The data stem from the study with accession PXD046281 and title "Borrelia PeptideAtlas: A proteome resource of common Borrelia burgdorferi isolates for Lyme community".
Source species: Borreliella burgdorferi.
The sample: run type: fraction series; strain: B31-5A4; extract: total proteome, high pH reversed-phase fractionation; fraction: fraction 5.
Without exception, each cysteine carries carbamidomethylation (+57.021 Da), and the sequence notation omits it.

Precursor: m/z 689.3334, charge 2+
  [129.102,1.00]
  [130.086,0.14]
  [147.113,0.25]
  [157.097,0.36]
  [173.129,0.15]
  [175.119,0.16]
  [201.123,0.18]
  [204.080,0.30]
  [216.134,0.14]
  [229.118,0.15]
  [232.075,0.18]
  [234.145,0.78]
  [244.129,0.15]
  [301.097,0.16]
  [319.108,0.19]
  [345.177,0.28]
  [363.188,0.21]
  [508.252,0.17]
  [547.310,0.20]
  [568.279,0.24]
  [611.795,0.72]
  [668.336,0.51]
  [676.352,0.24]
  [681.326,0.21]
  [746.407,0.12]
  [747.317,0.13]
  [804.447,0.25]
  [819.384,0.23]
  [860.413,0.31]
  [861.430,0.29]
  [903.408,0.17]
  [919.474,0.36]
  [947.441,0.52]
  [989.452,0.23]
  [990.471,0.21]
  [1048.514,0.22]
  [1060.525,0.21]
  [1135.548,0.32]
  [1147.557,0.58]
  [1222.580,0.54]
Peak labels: 147.113 = y1+, 234.145 = y2+, 363.188 = y3+, 547.310 = y5+, 676.352 = y6+, 804.447 = y7+, 919.474 = y8+, 1048.514 = y9+, 1135.548 = y10+, 568.279 = y10++, 1222.580 = y11+, 611.795 = y11++, 508.252 = b9++, 129.102 = y1-H2O+, 130.086 = y1-NH3+, 216.134 = y2-H2O+, 345.177 = y3-H2O+, 244.129 = int(DK)
Candidate: (ac)-ISSEDKEAIESK, 90%
PTMs: acetylation on the N-terminus; Elemental formula: C57H96N14O25; Theoretical neutral mass: 1376.6671 Da; Precursor mass error: -10.8 ppm; Cleavages seen: 10 of 11; Precursor neutral mass: 1376.652 Da; Order not fixed by the main ion series: A8-I9